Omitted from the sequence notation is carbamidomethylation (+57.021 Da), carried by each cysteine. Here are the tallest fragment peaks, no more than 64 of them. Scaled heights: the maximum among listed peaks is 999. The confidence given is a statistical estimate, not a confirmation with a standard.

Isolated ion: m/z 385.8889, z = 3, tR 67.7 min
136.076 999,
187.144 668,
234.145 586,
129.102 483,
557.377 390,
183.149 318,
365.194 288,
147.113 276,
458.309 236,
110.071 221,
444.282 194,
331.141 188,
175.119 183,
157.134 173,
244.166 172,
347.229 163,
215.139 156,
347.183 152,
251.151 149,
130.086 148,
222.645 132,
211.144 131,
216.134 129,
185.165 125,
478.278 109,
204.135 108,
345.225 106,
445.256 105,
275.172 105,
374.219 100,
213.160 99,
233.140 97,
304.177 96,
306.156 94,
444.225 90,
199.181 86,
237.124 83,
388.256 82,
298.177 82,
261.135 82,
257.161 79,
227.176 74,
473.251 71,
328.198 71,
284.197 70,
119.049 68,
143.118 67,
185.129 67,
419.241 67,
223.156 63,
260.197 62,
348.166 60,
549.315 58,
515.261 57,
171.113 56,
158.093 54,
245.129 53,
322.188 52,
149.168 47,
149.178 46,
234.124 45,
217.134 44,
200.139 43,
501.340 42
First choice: NIHLAYPISK
How sure: 99%
Runners-up: none found
PTMs: none; Chemical formula: C54H86N14O14; Precursor error: +0.1 ppm; Protein's organism: Fusobacterium nucleatum; Neutral mass: 1154.645 Da
Peak assignments:
110.071  immonium H
129.102  y1-H2O
130.086  y1-NH3
136.076  immonium Y
147.113  y1
200.139  a2
216.134  y2-H2O
222.645  y4 2+
234.145  y2
298.177  internal PIS
304.177  y5 2+
322.188  internal HLA
347.183  b3-H2O
347.229  y3
348.166  b3-NH3
365.194  b3
444.282  y4
478.278  b4
549.315  b5

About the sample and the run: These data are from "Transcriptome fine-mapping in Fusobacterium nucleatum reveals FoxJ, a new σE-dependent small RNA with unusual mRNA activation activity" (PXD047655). Sample from Fusobacterium nucleatum subsp. nucleatum ATCC 23726. The sample: strain: ATCC 23726; material: cells; genome: NZ_CP028109.1. enzyme=trypsin. MS instrument: Orbitrap Fusion | fragmentation: HCD.